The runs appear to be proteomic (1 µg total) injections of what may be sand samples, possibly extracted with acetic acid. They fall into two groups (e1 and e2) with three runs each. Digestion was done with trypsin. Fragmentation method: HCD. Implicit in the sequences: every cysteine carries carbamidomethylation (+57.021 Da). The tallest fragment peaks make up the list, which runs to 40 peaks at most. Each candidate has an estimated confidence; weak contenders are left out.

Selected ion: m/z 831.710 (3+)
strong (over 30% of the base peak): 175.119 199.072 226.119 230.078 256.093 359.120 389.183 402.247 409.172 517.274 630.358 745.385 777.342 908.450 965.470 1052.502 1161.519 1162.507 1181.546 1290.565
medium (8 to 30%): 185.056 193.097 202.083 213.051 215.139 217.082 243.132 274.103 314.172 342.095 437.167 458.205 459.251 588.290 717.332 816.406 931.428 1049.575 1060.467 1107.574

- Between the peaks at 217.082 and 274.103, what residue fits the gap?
  The separation is 57.021, consistent with glycine (G) at residue mass 57.021.

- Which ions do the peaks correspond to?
  175.119 [y1 +R] | 402.247 [y3 +NI] | 517.274 [y4 +D] | 630.358 [y5 +I] | 745.385 [y6 +D] | 908.450 [y7 +Y] | 965.470 [y8 +G] | 1052.502 [y9 +S] | 1181.546 [y10 +E] | 217.082 [b2 +DT] | 274.103 [b3 +G] | 437.167 [b4 +Y] | 199.072 [b2-H2O] | 256.093 [b3-H2O] | 409.172 [a4] | 226.119 [int PQ] | 389.183 [int YPQ]

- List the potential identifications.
  DTGYPQYSVSDVESGYDIDNIR - high
Likely also present: DNEFMTADNYETEDVEEFHR (3+), giving 230.078 [b2] | 359.120 [b3] | 588.290 [y4] | 717.332 [y5] | 816.406 [y6] | 931.428 [y7] | 1060.467 [y8] | 1161.519 [y9] | 1290.565 [y10]